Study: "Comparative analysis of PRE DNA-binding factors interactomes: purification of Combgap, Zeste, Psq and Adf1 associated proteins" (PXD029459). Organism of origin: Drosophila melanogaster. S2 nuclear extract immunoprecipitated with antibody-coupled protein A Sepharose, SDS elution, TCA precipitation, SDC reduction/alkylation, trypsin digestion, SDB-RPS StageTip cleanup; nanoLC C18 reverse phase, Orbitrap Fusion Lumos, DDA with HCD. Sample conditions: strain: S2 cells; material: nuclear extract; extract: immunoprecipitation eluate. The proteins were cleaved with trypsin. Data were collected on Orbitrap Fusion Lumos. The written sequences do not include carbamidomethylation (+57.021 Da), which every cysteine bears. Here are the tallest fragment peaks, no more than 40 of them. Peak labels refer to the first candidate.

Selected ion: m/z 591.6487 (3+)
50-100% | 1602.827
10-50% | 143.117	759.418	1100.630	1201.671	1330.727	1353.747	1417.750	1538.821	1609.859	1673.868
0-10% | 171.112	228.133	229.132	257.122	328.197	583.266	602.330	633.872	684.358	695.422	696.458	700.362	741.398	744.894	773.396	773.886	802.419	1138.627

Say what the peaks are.
- y7, 759.418
- y11, 1100.630
- y12, 1201.671
- y13, 1330.727
- y14, 1417.750
- y15++, 744.894
- y16++, 773.396
- y17, 1602.827
- y18, 1673.868
- b2, 171.112
- b3, 228.133
- y7-CH4SO, 695.422
- y14-CH4SO, 1353.747
- y14-H2O++, 700.362
- y17-CH4SO, 1538.821
- y18-CH4SO, 1609.859
- a2, 143.117
- internal AGGA, 257.122

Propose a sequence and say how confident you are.
VAGGASETGGVKPM[Oxidation]VIAGR (99%)

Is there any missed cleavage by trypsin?
The peptide contains none.

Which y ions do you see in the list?
y7, y11, y12, y13, y14, y15, y16, y17 and y18.

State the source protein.
GM23292p (ND-B17, Q9V3W2), residues 2 to 20 (not unique: other genes encoding it, 1).

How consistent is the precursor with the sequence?
Against the calculated m/z of 591.6490, the error is -0.4 ppm.